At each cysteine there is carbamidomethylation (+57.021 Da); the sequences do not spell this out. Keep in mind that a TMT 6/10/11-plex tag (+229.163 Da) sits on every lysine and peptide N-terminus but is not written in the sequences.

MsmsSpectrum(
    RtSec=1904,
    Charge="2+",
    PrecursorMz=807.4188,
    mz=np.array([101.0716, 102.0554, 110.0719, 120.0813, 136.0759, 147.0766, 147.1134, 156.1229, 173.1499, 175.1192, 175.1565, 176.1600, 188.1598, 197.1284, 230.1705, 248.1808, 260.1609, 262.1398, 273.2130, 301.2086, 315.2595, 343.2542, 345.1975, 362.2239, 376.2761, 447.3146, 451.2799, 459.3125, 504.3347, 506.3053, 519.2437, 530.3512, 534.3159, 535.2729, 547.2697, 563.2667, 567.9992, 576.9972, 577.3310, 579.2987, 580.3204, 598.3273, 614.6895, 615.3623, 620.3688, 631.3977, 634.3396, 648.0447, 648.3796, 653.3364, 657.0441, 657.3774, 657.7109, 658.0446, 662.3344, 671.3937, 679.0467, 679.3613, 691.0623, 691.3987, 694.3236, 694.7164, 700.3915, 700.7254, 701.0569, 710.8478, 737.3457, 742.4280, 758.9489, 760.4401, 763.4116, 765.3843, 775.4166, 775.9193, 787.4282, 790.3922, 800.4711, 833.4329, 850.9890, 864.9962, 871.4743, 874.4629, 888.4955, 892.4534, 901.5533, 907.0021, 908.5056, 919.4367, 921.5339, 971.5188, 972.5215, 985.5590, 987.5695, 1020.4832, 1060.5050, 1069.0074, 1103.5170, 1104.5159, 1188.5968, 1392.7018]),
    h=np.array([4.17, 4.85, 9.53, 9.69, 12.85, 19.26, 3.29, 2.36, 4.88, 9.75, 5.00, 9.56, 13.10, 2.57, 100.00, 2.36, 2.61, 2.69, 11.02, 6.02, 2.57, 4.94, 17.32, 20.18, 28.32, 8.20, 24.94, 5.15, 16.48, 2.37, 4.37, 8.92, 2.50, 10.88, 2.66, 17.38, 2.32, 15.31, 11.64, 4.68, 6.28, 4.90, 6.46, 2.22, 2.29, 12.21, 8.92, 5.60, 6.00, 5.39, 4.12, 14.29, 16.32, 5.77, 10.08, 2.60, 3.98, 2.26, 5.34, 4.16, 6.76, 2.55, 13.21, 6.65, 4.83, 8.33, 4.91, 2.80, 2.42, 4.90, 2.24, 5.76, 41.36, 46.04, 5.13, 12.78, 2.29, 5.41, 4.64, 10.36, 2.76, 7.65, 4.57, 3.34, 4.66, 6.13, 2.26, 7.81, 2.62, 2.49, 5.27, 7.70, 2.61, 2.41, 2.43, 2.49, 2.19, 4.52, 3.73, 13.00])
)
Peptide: DW[+31.9898]VQETM[+15.9949]AK
ID confidence: good
PTMs: dioxidation on W2 and oxidation on M7
Calculated monoisotopic mass: 1612.8173 Da
Precursor error: +3.6 ppm
Intensity explained: 41%
From protein: Haptoglobin (Hp, Q61646)
Protein's organism: Mus musculus
Stretches of unproven order: none
Peaks accounted for: Imm-Q 101.0716 | Imm-E 102.0554 | whole tag 230.1705 | b1+ 345.1975 | y1+ 376.2761 | y2+ 447.3146 | y3-CH4SO+ 530.3512 | a2+ 535.2729 | b2+ 563.2667 | y4-CH4SO+ 631.3977 | a3+ 634.3396 | b3+ 662.3344 | y5-CH4SO+ 760.4401 | p-CH4SO++ 775.4166 | p-CH4SO++ iso1 775.9193 | b4+ 790.3922 | y6-CH4SO+ 888.4955 | b5+ 919.4367 | y7-CH4SO+ 987.5695 | b6+ 1020.4832 | b7-CH4SO+ 1103.5170

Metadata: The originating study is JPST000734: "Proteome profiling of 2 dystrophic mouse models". This one is from Mus musculus. Sample details: strain: C57BL/6 background; material: tibialis anterior muscle; health: mixed: healthy and Duchenne muscular dystrophy models; time: 80 weeks of age; multiplexed genotypes: wild type, mdx, mdx52 (3 mice each); fraction: IEF fraction 35. Peptides were produced with trypsin as the protease. Acquisition details: instrument Q Exactive, fragmentation HCD.